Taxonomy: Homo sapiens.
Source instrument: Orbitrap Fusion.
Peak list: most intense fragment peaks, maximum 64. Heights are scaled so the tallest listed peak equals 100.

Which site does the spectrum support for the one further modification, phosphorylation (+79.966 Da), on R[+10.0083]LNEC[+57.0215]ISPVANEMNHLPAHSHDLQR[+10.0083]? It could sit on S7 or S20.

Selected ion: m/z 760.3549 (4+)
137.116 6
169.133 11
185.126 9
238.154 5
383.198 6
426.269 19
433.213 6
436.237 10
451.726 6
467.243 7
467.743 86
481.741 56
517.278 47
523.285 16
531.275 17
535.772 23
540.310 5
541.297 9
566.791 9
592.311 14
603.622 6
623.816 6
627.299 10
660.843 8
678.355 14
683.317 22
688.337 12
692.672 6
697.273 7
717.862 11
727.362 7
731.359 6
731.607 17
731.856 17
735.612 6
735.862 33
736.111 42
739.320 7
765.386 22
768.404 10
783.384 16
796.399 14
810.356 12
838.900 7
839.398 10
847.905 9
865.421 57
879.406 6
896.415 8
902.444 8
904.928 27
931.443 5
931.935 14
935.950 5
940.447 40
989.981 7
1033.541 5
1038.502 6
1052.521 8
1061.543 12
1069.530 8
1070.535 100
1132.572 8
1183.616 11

The site is S7, that is, R[+10.0083]LNEC[+57.0215]IS[+79.9663]PVANEMNHLPAHSHDLQR[+10.0083]. A modification at S7 accounts for y15++ at 904.928, y16++ at 940.447 and y9 at 1070.535, whereas one at S20 does not.

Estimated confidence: 0.99
Assigned peaks:
y1 185.126
y3 426.269
y4 541.297
y5 678.355
y6 765.386
y6++ 383.198
y7 902.444
y7++ 451.726
y9 1070.535
y9++ 535.772
y10 1183.616
y10++ 592.311
y11++ 660.843
y12++ 717.862
y13++ 783.384
y14++ 847.905
y15++ 904.928
y15+++ 603.622
y16++ 940.447
y16+++ 627.299
y17++ 989.981
y18++ 1038.502
y18+++ 692.672
b4 523.285
b5 683.317
b6 796.399
y9-H2O 1052.521
y14-H2O++ 838.900
y15-NH3++ 896.415
y16-H2O++ 931.443
y16-NH3++ 931.935
b7-H3PO4 865.421
b7-H3PO4++ 433.213
b8-H3PO4++ 481.741
b9-H3PO4 1061.543
b9-H3PO4++ 531.275
b10-H3PO4 1132.572
b10-H3PO4++ 566.791
b11-H3PO4++ 623.816
b12-H3PO4++ 688.337
b15-H3PO4++ 879.406
b16-H3PO4++ 935.950
a6 768.404
prec-H3PO4++++ 735.862
prec-H3PO4++++ isotope 736.111
y14-H2O++ isotope 839.398